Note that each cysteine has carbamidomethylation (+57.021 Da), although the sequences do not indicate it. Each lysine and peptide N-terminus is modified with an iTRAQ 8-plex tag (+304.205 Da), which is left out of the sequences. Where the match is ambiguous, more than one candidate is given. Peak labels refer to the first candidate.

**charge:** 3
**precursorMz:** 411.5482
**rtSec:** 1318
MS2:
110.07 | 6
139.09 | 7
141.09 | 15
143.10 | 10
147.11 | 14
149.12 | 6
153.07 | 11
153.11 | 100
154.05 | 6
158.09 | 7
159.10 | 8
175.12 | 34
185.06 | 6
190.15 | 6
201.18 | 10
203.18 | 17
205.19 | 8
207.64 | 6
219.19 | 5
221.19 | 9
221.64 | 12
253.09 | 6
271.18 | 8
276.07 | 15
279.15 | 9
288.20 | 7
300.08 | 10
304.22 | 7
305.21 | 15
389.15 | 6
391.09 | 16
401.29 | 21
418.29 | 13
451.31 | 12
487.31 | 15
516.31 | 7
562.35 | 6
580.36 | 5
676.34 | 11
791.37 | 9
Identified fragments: 175.12 y1 +R, 288.20 y2 +L, 401.29 y3 +L, 516.31 y4 +D, 676.34 y5 +C, 791.37 y6 +D, 221.64 b1²⁺ +H, 279.15 b2²⁺ +D, 158.09 y1-NH3, 271.18 y2-NH3, 389.15 int. CDL, 391.09 int. DCD, 110.07 immonium H
Match: HDCDLLR
Confidence: 99%
Modifications: only the fixed ones
Molecular formula: C44[13C]7H85N16[15N]O16S
Precursor mass error: -4.7 ppm
Intensity explained: 30%
Cleavages seen: 6 of 6
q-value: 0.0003
Order not fixed by the main ion series: none

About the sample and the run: In terms of species, the sample is from Sus scrofa domesticus. Conditions of this sample: run type: fraction series; strain: Duroc x Landrace x Large White crossbred; material: longissimus dorsi skeletal muscle; multiplexed diets: control (1.31% lysine), lysine deficiency (0.83% lysine), lysine rescue, pooled reference; fraction: 8. The sample was digested using trypsin. Fragmentation: HCD; instrument: Orbitrap Fusion.